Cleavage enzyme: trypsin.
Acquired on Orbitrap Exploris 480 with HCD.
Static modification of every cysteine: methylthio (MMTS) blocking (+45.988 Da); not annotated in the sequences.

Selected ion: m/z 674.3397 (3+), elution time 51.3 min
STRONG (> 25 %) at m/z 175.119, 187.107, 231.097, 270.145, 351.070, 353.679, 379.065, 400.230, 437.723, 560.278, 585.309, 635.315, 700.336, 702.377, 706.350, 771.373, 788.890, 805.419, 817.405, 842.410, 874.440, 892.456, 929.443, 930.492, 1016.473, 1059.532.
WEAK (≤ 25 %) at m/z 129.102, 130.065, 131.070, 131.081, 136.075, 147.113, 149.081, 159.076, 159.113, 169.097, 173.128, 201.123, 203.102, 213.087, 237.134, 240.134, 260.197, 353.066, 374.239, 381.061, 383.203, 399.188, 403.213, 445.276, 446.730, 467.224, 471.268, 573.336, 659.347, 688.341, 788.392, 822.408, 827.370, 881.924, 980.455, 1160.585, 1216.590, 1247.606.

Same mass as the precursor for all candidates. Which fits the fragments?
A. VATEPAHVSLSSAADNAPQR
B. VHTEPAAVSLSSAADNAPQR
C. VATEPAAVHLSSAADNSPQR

Option B. Matching b and y ions: 16 for A, 19 for B and 2 for C.

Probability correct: 99%
Peak assignments:
y(1): 175.119
y(3): 400.230
y(4): 471.268
y(5): 585.309
y(6): 700.336
y(7): 771.373
y(8): 842.410
y(9): 929.443
y(10): 1016.473
y(12): 1216.590
b(2): 237.134
b(4): 467.224
b(6): 635.315
b(7): 706.350
b(7)++: 353.679
b(8): 805.419
b(8)++: 403.213
b(9): 892.456
b(9)++: 446.730
y(3)-NH3: 383.203
b(7)-H2O: 688.341
b(9)-H2O: 874.440
b(9)-H2O++: 437.723
internal-SA-CO: 131.081
internal-SA: 159.076
internal-VS-CO: 159.113
internal-PA: 169.097
internal-SL-CO: 173.128
internal-VS: 187.107
internal-SL: 201.123
internal-TE-CO: 203.102
internal-TE-H2O: 213.087
internal-TE: 231.097
internal-PAA: 240.134
internal-TEPA: 399.188